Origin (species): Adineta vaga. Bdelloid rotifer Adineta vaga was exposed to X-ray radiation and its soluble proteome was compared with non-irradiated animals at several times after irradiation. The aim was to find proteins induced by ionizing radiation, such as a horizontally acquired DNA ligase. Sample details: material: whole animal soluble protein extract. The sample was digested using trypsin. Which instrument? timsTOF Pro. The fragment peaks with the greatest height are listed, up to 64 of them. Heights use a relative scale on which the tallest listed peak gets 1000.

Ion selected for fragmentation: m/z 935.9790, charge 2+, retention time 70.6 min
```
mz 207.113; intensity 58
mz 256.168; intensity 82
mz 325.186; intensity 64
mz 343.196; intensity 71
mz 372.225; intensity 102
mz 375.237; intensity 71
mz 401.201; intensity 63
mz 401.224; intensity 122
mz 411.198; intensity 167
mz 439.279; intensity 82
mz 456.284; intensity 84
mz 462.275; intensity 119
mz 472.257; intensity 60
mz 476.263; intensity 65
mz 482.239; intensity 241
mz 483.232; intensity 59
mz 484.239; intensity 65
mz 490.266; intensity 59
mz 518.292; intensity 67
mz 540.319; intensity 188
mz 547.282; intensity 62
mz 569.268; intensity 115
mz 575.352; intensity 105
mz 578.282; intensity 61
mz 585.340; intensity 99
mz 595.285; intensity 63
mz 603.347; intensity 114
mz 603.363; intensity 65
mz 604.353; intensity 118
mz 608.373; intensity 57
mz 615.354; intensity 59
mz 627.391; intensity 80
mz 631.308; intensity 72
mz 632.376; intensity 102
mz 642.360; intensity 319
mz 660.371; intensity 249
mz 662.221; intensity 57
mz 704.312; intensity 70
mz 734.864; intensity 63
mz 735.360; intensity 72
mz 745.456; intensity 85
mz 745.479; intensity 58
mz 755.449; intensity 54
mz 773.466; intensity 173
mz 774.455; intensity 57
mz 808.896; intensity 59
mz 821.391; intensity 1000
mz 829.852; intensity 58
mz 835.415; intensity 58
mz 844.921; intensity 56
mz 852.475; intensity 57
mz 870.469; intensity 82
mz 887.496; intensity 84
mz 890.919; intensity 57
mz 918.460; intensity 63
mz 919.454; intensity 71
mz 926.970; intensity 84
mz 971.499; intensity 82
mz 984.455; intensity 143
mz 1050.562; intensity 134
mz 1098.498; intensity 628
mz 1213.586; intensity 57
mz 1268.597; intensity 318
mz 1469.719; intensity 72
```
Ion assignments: b(3) 256.168 | y(4) 411.198 | a(5) 462.275 | b(5)-H2O 472.257 | y(5) 482.239 | b(5) 490.266 | int(PNQASA) 569.268 | a(6) 575.352 | b(6)-H2O 585.340 | b(6) 603.347 | a(7) 632.376 | b(7)-H2O 642.360 | b(7) 660.371 | y(14)++ 734.864 | y(14)++ M+1 735.360 | b(8)-H2O 755.449 | y(8) 821.391 | b(9)-NH3 870.469 | b(9) 887.496 | p-H2O++ 926.970 | y(9) 984.455 | b(10) 1050.562 | y(10) 1098.498 | y(12) 1268.597
ID: LAAFSLGINYPNQASAPH (confidence 99%)
Error: +3.3 ppm; Intensity explained: 60%; Backbone bonds with an ion: 10 of 17; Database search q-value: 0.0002; Measured neutral mass: 1869.943 Da